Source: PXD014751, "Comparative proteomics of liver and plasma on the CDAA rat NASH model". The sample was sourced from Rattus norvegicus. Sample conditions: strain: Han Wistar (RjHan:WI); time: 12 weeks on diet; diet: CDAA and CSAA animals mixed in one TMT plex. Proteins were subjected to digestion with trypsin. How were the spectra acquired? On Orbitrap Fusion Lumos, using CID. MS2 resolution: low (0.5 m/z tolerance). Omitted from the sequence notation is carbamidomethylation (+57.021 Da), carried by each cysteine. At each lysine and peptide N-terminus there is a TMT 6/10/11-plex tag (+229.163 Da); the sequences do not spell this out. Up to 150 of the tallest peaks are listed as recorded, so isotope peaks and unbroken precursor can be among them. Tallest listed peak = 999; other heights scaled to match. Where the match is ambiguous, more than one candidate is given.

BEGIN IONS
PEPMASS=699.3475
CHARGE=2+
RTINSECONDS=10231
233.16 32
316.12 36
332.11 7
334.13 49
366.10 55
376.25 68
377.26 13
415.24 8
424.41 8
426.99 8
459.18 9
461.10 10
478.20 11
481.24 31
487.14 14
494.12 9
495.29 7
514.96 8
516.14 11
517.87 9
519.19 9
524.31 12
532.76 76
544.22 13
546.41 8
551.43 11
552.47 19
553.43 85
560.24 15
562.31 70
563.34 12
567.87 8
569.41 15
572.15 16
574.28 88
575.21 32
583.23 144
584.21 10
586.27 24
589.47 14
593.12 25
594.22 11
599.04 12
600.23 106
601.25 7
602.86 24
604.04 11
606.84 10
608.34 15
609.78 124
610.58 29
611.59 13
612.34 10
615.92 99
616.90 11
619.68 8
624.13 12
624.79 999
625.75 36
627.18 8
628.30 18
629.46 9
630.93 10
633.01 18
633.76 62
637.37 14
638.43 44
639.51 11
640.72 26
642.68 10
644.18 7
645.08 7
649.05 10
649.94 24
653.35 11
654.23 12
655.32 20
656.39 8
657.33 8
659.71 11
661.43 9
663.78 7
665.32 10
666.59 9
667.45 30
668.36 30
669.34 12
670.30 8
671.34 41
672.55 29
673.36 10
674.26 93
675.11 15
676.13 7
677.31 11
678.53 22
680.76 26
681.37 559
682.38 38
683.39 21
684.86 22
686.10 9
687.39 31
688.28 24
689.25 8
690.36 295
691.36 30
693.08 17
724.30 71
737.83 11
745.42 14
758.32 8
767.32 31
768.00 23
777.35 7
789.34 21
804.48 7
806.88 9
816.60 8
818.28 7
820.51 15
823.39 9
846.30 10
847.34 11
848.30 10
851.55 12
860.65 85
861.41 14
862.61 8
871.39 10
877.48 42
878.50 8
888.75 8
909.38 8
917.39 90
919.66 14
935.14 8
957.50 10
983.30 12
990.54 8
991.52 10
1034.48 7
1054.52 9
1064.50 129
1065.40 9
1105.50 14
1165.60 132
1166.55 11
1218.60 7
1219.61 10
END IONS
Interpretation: NACVDQFTTL 0.99
Mods: only the fixed ones; Formula: C57[13C]4H97N14[15N]O20S; Monoisotopic mass: 1396.6860 Da; Mass error: -3.9 ppm; Bond coverage: 6 of 9; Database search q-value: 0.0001; Source protein: Xanthine dehydrogenase/oxidase (Xdh, P22985); Location: 1306-1315; Organism: Rattus norvegicus; Specificity: one end was not made by the enzyme; Stretches of unproven order: N1-C3, T9-L10
Peak labels:
233.16 → y2
334.13 → y3
481.24 → y4
724.30 → y6
575.21 → b3
674.26 → b4
789.34 → b5
917.39 → b6
1064.50 → b7
1165.60 → b8
690.36 → p-H2O++
675.11 → b4 isotope
1065.40 → b7 isotope
1166.55 → b8 isotope